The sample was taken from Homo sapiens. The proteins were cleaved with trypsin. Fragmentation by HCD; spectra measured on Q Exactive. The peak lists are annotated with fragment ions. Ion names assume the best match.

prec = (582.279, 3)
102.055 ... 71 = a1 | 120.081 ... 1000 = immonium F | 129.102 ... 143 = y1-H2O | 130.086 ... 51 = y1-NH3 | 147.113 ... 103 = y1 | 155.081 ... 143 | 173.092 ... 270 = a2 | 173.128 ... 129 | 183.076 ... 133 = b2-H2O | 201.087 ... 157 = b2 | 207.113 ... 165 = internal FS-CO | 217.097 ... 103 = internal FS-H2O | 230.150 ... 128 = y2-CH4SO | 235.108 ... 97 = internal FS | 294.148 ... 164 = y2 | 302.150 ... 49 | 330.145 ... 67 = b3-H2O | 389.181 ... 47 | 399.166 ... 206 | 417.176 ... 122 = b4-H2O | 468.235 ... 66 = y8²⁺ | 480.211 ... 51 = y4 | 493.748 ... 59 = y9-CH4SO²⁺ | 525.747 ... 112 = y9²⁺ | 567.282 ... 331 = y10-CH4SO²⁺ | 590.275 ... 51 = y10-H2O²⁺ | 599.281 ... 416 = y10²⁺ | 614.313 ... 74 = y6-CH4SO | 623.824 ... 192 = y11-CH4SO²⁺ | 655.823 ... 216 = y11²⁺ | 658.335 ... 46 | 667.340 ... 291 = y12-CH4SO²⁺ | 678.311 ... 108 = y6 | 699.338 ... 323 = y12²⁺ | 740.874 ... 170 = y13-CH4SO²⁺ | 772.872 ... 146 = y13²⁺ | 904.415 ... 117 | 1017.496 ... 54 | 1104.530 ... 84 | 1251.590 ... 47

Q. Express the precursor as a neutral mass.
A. A neutral mass of 1743.815 Da follows from (m/z − 1.00728) × 3.

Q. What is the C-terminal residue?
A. It is lysine (K).

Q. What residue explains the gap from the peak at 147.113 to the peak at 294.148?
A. Between the peaks lies a gap of 147.035, matching methionine (M) with oxidation, for which the residue mass is 147.035.

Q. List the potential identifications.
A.
* EAFSLFDRTPTGEM[Oxidation]K 99%

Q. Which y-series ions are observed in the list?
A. y1, y2, y4, y6, y8, y9, y10, y11, y12 and y13.

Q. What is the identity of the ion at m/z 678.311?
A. m/z 678.311 represents y6, namely the last 6 residues (PTGEMK), charge 1+.

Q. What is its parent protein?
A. Myosin light chain 4 (MYL4, P12829), residues 58 to 72.

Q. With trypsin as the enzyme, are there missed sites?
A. Missed cleavage count: 1; located after R8.